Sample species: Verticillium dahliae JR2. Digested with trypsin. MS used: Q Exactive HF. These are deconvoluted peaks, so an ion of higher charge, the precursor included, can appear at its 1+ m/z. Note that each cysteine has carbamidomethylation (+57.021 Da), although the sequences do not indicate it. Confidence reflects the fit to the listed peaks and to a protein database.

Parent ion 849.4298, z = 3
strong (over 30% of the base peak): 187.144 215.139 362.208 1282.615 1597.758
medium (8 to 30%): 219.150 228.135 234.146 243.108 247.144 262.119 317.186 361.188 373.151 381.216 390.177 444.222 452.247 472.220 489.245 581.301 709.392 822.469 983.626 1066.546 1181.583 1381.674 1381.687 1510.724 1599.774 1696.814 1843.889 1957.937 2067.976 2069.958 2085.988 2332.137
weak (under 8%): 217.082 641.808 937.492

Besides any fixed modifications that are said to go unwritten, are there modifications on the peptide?
No, nothing to report.

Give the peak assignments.
y2 +SK	234.146
y3 +F	381.216
y4 +A	452.247
y5 +E	581.301
y6 +K	709.392
y7 +L	822.469
y8 +D	937.492
y9 +E	1066.546
y10 +D	1181.583
y11 +T	1282.615
y11^2	641.808
y12 +V	1381.687
y13 +E	1510.724
y14 +S	1597.758
y15 +V	1696.814
y16 +F	1843.889
y17 +N	1957.937
y18 +Q	2085.988
y20 +FV	2332.137
b2 +TL	215.139
b3 +F	362.208
y18-H2O	2067.976
a2	187.144
int. SE	217.082
int. FV-CO	219.150
int. VQ	228.135
int. QN	243.108
int. FV	247.144
int. NF	262.119
int. NFV	361.188
int. QNF	390.177
int. FVQN	489.245

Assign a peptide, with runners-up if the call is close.
TLFVQNFVSEVTDEDLKEAFSK (99%)

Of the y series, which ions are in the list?
y2, y3, y4, y5, y6, y7, y8, y9, y10, y11, y12, y13, y14, y15, y16, y17, y18 and y20.

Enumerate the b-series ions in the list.
b2 and b3.

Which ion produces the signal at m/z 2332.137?
The peak at m/z 2332.137 comes from y20, that is, the last 20 residues (FVQNFVSEVTDEDLKEAFSK), charge 1+.